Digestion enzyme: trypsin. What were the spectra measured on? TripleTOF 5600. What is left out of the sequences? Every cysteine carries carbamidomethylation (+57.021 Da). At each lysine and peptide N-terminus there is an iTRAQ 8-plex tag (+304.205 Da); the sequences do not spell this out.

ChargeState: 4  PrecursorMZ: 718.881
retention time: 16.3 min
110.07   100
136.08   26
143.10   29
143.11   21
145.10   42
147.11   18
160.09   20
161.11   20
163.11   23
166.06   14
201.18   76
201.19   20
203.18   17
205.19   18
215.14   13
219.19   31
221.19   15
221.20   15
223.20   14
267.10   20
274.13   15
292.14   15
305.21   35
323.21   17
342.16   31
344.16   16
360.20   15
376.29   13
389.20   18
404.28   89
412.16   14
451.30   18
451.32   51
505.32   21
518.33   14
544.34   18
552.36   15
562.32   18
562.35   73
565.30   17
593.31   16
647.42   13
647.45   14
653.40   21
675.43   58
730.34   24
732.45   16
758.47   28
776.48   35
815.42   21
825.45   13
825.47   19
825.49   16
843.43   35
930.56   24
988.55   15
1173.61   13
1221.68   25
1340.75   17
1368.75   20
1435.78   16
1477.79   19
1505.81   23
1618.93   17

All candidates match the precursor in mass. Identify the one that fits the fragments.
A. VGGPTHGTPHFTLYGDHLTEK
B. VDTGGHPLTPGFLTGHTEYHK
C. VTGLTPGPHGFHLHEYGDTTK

C, that is, VTGLTPGPHGFHLHEYGDTTK.

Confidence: almost certain, 99%
Annotation:
imm(H)	110.07
b1	404.28
b3	562.35
b4	675.43
y1	451.32
cleaved tag	305.21
b5	776.48
HGF internal	342.16
b5-H2O	758.47
imm(Y)	136.08
b10	1221.68
b7	930.56
b12	1505.81
y3	653.40
b2	505.32
b11	1368.75
y5	825.47
b3-H2O	544.34
b13	1618.93
GPH internal	292.14
y2	552.36
a1	376.29